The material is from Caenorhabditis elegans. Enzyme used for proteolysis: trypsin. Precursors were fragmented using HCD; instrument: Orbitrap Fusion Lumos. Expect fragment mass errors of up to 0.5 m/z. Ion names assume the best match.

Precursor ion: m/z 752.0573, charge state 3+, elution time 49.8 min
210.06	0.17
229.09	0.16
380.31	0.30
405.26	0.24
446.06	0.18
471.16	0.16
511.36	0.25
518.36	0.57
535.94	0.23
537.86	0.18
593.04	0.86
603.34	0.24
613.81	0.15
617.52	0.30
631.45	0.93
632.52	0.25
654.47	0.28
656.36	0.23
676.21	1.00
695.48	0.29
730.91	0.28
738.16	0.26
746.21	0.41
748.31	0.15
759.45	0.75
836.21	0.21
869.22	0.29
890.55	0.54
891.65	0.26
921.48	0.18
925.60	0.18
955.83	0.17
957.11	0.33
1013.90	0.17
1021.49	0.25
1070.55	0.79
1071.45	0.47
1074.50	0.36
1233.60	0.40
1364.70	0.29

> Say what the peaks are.
405.26 -> y3, 518.36 -> y4, 631.45 -> y5, 759.45 -> y6, 380.31 -> y6²⁺, 890.55 -> y7, 446.06 -> y7²⁺, 1021.49 -> y8, 511.36 -> y8²⁺, 593.04 -> y9²⁺, 921.48 -> y15²⁺, 957.11 -> y16²⁺, 1013.90 -> y17²⁺, 676.21 -> y17³⁺, 229.09 -> b2, 1070.55 -> b10, 535.94 -> b10²⁺, 1233.60 -> b11, 617.52 -> b11²⁺, 1364.70 -> b12, 869.22 -> b15²⁺, 925.60 -> b16²⁺, 748.31 -> b13²⁺ or y12-H2O²⁺, 746.21 -> prec-H2O³⁺, 632.52 -> y5+i, 891.65 -> y7+i, 1071.45 -> b10+i

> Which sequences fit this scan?
LDLAGRDLTDYMMKILTER (near certain, 99%)

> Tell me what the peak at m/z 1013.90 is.
The peak at m/z 1013.90 is assigned to y17²⁺, which represents the last 17 residues (LAGRDLTDYMMKILTER), charge 2+.

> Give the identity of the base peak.
m/z 676.21, ion y17³⁺, the last 17 residues (LAGRDLTDYMMKILTER), charge 3+.

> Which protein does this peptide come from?
Actin (act-5, O45815), residues 178 to 196.

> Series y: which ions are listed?
y3, y4, y5, y6, y7, y8, y9, y15, y16 and y17.